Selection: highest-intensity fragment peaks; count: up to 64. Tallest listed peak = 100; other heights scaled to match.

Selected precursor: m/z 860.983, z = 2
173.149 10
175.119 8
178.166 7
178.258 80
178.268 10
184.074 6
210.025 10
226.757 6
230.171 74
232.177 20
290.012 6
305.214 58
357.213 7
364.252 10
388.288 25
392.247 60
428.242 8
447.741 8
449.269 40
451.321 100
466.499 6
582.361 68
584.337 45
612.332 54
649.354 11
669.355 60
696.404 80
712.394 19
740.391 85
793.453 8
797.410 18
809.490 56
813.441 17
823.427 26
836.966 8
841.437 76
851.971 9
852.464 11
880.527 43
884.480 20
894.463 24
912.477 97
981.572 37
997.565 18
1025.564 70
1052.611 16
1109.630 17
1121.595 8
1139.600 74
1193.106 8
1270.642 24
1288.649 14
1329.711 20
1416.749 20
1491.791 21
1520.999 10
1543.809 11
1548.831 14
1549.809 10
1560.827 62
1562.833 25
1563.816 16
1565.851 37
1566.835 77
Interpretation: (+304.21)-SGYGATALNMK(+304.21)
How sure: near certain, 99%
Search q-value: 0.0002
Taxon: Mus musculus
Neutral mass: 1719.951 Da
Annotation:
mz,ion
305.214,tag ion
357.213,internal ATAL
364.252,a1
392.247,b1
449.269,b2
451.321,y1
582.361,y2
584.337,a3
612.332,b3
669.355,b4
696.404,y3
712.394,a5
740.391,b5
809.490,y4
813.441,a6
823.427,b6-H2O
841.437,b6
851.971,precursor-H2O^2+
852.464,precursor-NH3^2+
880.527,y5
884.480,a7
894.463,b7-H2O
912.477,b7
981.572,y6
997.565,a8
1025.564,b8
1052.611,y7
1109.630,y8
1121.595,b9-H2O
1139.600,b9
1270.642,b10
1329.711,y10

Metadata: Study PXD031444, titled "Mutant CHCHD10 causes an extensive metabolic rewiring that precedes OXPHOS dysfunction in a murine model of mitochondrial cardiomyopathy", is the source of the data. The sample originates from Mus musculus. Proteins were digested with trypsin. Spectra were recorded on Orbitrap Fusion Lumos using HCD fragmentation.